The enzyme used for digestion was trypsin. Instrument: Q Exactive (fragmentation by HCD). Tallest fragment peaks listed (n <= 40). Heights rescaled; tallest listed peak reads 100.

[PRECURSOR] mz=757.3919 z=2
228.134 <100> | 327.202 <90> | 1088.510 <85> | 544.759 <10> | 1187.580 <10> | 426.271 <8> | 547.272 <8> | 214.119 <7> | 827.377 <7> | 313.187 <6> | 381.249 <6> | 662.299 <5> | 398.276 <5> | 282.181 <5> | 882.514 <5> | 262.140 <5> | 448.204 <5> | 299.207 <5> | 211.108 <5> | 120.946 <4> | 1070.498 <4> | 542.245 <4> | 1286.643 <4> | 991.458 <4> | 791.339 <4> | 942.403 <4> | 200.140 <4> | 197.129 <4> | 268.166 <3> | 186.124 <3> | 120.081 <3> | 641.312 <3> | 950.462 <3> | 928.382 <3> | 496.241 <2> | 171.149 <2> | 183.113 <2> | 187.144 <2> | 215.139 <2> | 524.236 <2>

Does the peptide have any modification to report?
No, none to report.

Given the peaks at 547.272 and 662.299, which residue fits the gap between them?
The spacing comes out at 115.027. That corresponds to aspartate (D), residue mass 115.027.

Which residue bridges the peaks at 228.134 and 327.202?
Gap of 99.068 observed, consistent with residue mass 99.068 for valine (V).

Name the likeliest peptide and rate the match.
INVVPSIEDVADDK (high, 99%)

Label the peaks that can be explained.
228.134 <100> b_2 | 327.202 <90> b_3 | 1088.510 <85> y_10 | 544.759 <10> y_10++ | 1187.580 <10> y_11 | 426.271 <8> b_4 | 547.272 <8> y_5 | 214.119 <7> int(NV) | 827.377 <7> n/a | 313.187 <6> int(NVV) | 381.249 <6> n/a | 662.299 <5> y_6 | 398.276 <5> a_4 | 282.181 <5> n/a | 882.514 <5> n/a | 262.140 <5> y_2 | 448.204 <5> y_4 | 299.207 <5> a_3 | 211.108 <5> b_2-NH3 | 120.946 <4> n/a | 1070.498 <4> y_10-H2O | 542.245 <4> int(PSIED) | 1286.643 <4> y_12 | 991.458 <4> y_9 | 791.339 <4> y_7 | 942.403 <4> n/a | 200.140 <4> a_2 | 197.129 <4> int(VP) | 268.166 <3> n/a | 186.124 <3> int(NV-CO) | 120.081 <3> n/a | 641.312 <3> int(PSIEDV) | 950.462 <3> n/a | 928.382 <3> n/a | 496.241 <2> n/a | 171.149 <2> n/a | 183.113 <2> n/a | 187.144 <2> n/a | 215.139 <2> n/a | 524.236 <2> n/a

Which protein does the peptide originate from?
Uncharacterized protein (PLOB_00019250, A0ABN8REA8), residues 212 to 225.

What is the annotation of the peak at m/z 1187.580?
At m/z 1187.580: y_11, corresponding to the last 11 residues (VPSIEDVADDK), charge 1+.

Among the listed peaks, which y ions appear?
y2, y4, y5, y6, y7, y9, y10, y11 and y12.